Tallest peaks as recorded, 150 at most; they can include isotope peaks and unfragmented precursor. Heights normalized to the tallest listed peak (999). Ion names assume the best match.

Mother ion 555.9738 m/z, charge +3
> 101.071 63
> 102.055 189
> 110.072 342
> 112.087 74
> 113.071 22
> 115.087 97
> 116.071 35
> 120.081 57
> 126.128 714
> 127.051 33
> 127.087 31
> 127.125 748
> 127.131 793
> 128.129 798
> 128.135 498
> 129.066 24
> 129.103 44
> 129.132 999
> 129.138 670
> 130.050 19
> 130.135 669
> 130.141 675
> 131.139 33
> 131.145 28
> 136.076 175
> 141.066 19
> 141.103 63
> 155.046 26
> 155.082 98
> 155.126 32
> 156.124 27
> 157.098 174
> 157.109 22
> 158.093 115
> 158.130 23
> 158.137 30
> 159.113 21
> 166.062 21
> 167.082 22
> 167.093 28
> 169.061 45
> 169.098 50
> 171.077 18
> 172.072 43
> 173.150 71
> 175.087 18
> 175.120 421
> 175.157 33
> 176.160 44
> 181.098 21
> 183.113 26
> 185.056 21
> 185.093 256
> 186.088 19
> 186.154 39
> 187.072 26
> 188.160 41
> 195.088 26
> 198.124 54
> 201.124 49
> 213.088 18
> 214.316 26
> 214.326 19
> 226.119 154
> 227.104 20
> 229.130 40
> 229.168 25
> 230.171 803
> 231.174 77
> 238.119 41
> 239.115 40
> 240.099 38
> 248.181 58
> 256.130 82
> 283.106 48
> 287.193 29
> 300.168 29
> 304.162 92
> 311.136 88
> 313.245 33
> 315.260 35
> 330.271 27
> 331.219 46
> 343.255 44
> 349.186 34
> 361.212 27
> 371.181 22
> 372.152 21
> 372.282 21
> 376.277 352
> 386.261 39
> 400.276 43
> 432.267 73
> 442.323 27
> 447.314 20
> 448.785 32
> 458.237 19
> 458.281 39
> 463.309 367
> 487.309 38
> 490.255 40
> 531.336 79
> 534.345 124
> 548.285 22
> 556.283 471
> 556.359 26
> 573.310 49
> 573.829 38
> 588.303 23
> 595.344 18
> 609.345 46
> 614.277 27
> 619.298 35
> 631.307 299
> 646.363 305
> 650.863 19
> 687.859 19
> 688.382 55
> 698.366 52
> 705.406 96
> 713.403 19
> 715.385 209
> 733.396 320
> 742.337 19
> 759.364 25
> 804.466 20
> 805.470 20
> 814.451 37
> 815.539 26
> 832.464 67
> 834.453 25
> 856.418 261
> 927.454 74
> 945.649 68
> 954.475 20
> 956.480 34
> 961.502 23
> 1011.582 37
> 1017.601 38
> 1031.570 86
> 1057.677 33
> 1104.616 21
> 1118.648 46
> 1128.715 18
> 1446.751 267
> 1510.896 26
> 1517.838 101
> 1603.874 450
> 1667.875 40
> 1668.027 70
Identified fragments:
376.28,y1
463.31,y2
534.35,y3
705.41,y5
834.45,y6
331.22,b1
432.27,b2
531.34,b3
646.36,b4
733.40,b5
832.46,b6
961.50,b7
688.38,y5-NH3
715.39,b5-H2O
814.45,b6-H2O
804.47,a6
372.15,internal EGNA
102.06,immonium E
230.17,tag ion
126.13,reporter
127.13,reporter
127.13,reporter
128.13,reporter
128.14,reporter
129.13,reporter
129.14,reporter
130.14,reporter
130.14,reporter
131.14,reporter
131.15,reporter
231.17,tag ion isotope
805.47,a6 isotope
Peptide candidates:
  [TMT6plex]-TTVDSVEGNASK[TMT6plex]	0.99
Mods: a TMT 6/10/11-plex tag on the N-terminus and a TMT 6/10/11-plex tag on K12; Calculated monoisotopic mass: 1664.8987 Da; Error: +0.5 ppm; Matched intensity: 57%; Organism: Homo sapiens; Residues whose order the peaks leave open: G8-N9

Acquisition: Sample origin: Homo sapiens. Conditions of this sample: strain: iPSC line with NKX2-1 GFP and SFTPC tdTomato reporters; material: iPSC-derived alveolar epithelial type 2 cells; genotype: doxycycline-inducible KRAS G12D in AAVS1; extract: whole proteome; tmt mix: doxycycline vs vehicle. Cleaved with trypsin. Source instrument: Q Exactive HF-X. Fragment peaks have been charge-reduced to 1+ wherever their charge could be determined.